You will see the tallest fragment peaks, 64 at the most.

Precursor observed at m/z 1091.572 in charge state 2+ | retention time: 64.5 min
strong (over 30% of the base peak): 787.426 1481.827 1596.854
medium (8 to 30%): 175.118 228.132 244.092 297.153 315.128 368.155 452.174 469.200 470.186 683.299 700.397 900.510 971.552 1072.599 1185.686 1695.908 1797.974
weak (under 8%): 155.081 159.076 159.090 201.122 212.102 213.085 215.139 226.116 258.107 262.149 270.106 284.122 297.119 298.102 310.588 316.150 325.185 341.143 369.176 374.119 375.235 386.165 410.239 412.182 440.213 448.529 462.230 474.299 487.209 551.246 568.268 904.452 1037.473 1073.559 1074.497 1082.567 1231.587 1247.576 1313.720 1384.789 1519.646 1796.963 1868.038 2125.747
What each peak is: 175.118 [y1 +R]; 262.149 [y2 +S]; 375.235 [y3 +I]; 474.299 [y4 +V]; 700.397 [y6 +PE]; 787.426 [y7 +S]; 900.510 [y8 +L]; 971.552 [y9 +A]; 1072.599 [y10 +T]; 1185.686 [y11 +L]; 1313.720 [y12 +Q]; 1384.789 [y13 +A]; 1481.827 [y14 +P]; 1596.854 [y15 +D]; 1695.908 [y16 +V]; 1796.963 [y17 +T]; 244.092 [b2 +QD]; 315.128 [b3 +A]; 386.165 [b4 +A]; 487.209 [b5 +T]; 297.119 [b3-H2O]; 298.102 [b3-NH3]; 368.155 [b4-H2O]; 469.200 [b5-H2O]; 470.186 [b5-NH3]; 568.268 [b6-H2O]; 683.299 [b7-H2O]; 1082.567 [precursor-H2O 2+]; 201.122 [internal TV]; 213.085 [internal DP]; 215.139 [internal LT]; 258.107 [internal DAA]; 284.122 [internal DPA]; 297.153 [internal PAQ]; 316.150 [internal TVD]; 410.239 [internal PAQL]; 412.182 [internal DPAQ]; 1797.974 [y17 13C]
Ranked matches:
1. QDAATVDPAQLTALSPEVISR (99%)
Formula: C93H156N26O34; Backbone bonds with an ion: 18 of 20; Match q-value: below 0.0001; Protein match: protein-synthesizing GTPase (PHATRDRAFT_42307, B7GB16); Organism: Phaeodactylum tricornutum

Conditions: The sample derives from Phaeodactylum tricornutum. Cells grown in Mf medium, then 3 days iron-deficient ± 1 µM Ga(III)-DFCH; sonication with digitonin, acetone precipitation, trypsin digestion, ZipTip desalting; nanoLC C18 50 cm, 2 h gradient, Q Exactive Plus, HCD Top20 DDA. Conditions of this sample: material: cells. The protein sample was treated with trypsin for digestion. What were the spectra measured on? Q Exactive Plus.